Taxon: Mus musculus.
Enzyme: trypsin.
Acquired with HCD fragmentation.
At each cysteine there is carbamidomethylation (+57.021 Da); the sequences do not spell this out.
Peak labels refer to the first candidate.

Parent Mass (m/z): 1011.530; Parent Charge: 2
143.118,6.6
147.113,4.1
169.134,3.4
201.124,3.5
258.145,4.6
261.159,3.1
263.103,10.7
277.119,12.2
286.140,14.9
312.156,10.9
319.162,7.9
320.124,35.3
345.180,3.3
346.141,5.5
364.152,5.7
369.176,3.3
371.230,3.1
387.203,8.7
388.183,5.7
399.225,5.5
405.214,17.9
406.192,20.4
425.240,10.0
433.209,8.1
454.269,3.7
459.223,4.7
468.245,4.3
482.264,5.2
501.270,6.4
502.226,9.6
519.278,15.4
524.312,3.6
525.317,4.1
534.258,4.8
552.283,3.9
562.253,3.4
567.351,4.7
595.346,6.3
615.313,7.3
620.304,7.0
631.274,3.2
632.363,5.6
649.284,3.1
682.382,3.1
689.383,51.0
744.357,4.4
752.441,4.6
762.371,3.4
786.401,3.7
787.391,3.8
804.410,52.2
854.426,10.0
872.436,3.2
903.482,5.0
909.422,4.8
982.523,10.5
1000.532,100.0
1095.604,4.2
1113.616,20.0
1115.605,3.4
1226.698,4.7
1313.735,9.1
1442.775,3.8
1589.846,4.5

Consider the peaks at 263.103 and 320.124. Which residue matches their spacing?
Subtraction gives 57.021, which matches the residue mass of glycine (G) (57.021).

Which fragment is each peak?
147.113 = y1 +K, 319.162 = y3 +GD, 406.192 = y4 +S, 519.278 = y5 +L, 632.363 = y6 +L, 689.383 = y7 +G, 804.410 = y8 +N[Deamidated], 903.482 = y9 +V, 1000.532 = y10 +P, 1113.616 = y11 +L, 1226.698 = y12 +L, 1313.735 = y13 +S, 1442.775 = y14 +E, 1589.846 = y15 +F, 263.103 = b2 +FD, 320.124 = b3 +G, 433.209 = b4 +I, 388.183 = y4-H2O, 501.270 = y5-H2O, 786.401 = y8-H2O, 787.391 = y8-NH3, 982.523 = y10-H2O, 1095.604 = y11-H2O, 405.214 = a4, 201.124 = SL internal, 258.145 = LSG internal, 261.159 = IF internal, 277.119 = FE internal, 286.140 = DGI internal, 312.156 = PVN[Deamidated] internal, 346.141 = FES-H2O internal, 364.152 = FES internal, 369.176 = PVN[Deamidated]G internal, 371.230 = GLLS internal, 399.225 = N[Deamidated]GLL internal, 425.240 = LPVN[Deamidated] internal, 482.264 = PVN[Deamidated]GL internal, 595.346 = PVN[Deamidated]GLL internal

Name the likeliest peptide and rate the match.
FDGIFESLLPVN[Deamidated]GLLSGDK
Confidence: secure, 99%

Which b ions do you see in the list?
b2, b3 and b4.